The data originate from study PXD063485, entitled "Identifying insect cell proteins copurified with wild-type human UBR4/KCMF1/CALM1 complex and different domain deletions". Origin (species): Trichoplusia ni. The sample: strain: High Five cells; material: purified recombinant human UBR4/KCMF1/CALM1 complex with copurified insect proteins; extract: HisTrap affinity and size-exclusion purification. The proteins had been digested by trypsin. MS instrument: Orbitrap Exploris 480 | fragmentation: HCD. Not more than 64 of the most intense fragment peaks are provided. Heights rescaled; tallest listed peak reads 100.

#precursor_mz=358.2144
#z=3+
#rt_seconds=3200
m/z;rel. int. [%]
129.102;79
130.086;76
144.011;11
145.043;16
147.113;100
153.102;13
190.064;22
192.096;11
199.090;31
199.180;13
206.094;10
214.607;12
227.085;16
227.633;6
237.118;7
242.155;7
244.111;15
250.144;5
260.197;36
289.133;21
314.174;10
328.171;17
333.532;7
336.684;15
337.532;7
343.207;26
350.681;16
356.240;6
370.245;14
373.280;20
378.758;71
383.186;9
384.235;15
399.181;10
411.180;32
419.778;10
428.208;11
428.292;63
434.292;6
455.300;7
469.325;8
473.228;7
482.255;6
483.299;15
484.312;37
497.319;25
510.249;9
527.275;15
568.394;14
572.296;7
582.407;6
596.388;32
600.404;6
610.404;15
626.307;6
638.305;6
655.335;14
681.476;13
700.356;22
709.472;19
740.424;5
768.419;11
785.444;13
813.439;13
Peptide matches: {"(cam)-C(cam)VRVQLIK": "90%"}
Mods: carbamidomethylation on the N-terminus and carbamidomethylation on C1; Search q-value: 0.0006; Source protein: Small ribosomal subunit protein uS12 (LOC113494599, A0A7E5VKI7); Protein's organism: Trichoplusia ni; Observed mass: 1071.621 Da; Order not fixed by the main ion series: none
Assigned peaks: {"129.102": "y1-18", "130.086": "y1-17", "147.113": "y1", "190.064": "a1", "237.118": "b3^2", "260.197": "y2", "289.133": "a2", "350.681": "b5^2", "370.245": "y6-17^2", "373.280": "y3", "378.758": "y6^2", "384.235": "RVQ internal", "419.778": "y7-17^2", "428.292": "y7^2", "473.228": "b3", "484.312": "y4-17", "497.319": "RVQL internal", "572.296": "b4", "600.404": "y5", "700.356": "b5", "785.444": "a6", "813.439": "b6"}